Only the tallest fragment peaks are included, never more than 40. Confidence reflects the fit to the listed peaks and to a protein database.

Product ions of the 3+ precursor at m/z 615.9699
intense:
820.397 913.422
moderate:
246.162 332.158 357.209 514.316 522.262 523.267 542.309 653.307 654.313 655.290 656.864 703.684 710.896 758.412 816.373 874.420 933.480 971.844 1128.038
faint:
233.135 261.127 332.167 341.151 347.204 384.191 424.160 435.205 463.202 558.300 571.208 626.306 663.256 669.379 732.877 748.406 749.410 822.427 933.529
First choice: [Formyl]-FRPIYDIPYMFEAR
How sure: 0.55
Competing matches: [Formyl]-FRPLYDIPYMFEAR, probability 0.25
Leucine and isoleucine cannot be told apart here.
Neutral mass: 1844.888 Da
Fragment ions (first sequence): b2 (332.17) | a4 (514.32) | y4 (522.26) | b4 (542.31) | y5 (653.31) | b10-17^2 (654.31) | y6 (816.37) | b6 (820.40) | y7 (913.42) | b7 (933.48)

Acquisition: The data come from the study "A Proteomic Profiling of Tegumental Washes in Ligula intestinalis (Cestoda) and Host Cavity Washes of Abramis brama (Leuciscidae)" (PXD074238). Experimental condition: extract: PBS wash with protease inhibitors. Protease: trypsin. The measurements were made on timsTOF Pro.